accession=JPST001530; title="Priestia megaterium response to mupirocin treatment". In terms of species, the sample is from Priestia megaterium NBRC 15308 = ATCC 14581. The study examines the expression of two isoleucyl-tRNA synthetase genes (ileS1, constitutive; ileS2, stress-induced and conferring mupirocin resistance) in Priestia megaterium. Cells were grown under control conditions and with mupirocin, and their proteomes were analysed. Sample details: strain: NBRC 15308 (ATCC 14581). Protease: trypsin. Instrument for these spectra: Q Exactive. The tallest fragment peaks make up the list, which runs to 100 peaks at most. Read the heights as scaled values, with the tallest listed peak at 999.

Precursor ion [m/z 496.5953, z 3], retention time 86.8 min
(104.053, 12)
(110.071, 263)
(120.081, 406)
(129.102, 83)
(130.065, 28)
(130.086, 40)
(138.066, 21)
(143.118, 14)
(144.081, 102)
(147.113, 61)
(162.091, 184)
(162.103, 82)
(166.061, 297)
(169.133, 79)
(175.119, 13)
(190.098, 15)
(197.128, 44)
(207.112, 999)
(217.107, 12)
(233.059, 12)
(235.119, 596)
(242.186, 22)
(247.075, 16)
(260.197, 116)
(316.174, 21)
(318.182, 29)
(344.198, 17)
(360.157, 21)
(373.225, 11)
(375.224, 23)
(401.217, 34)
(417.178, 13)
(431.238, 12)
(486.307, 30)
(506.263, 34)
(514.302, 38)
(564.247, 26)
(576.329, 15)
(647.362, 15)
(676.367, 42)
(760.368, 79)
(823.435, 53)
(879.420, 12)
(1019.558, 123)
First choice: SFPHPVFGLMDLK
Confidence: secure
PTMs: none
Calculated monoisotopic mass: 1486.7643 Da
Share of listed intensity explained: 76%
Neutral mass: 1486.764 Da
Ion assignments: y1 147.113, y2 260.197, y3 375.224, y4 506.263, y6 676.367, y7 823.435, y9 1019.558, y1-H2O 129.102, y1-NH3 130.086, y2-H2O 242.186, a2 207.112, internal PV-CO 169.133, internal PV 197.128, internal PH 235.119, internal MD 247.075, internal FGL 318.182, internal PVF 344.198, internal LMD 360.157, internal PVFG 401.217, internal GLMD 417.178, internal PHPV 431.238, internal PVFGL 514.302, immonium M 104.053, immonium H 110.071, immonium F 120.081